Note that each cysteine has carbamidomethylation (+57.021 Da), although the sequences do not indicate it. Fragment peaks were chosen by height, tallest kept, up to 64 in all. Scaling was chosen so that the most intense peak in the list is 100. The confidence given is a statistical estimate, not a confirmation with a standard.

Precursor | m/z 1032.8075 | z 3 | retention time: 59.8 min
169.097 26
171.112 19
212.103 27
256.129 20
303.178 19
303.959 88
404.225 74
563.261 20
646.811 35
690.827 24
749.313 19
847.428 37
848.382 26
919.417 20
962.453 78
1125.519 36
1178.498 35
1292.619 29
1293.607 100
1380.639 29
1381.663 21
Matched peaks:
ion	m/z
y2	303.178
y3	404.225
y7	847.428
y8	962.453
y9	1125.519
y9²⁺	563.261
y11	1293.607
y12	1380.639
y12²⁺	690.827
b2	171.112
b7	749.313
b8	848.382
b9	919.417
b12	1178.498
int PA	169.097
int PN	212.103
int SPA	256.129
Sequence: AVSTEM(ox)NVAGDSPNVLDSPAYN(deam)SQEVTQR, probability 0.90
Molecular formula: C127H202N36O52S
Precursor mass error: +0.6 ppm
Backbone bonds with an ion: 12 of 28
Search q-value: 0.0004
Source protein: DNA polymerase eta (Polh, Q9JJN0)
Protein's organism: Mus musculus
Observed mass: 3095.401 Da
Order not fixed by the main ion series: A1-V2, S3-N7, G10-S12, P13-D17, P19-A20, S23-V26, Q28-R29

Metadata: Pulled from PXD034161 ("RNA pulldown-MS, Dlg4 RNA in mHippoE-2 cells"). The sample was obtained from Mus musculus. Recorded for this sample: strain: mHippoE-2; material: hippocampal cell line lysate; extract: RNA pulldown, streptavidin-agarose, biotin elution. Proteolytic enzyme: trypsin. What were the spectra measured on? Q Exactive HF.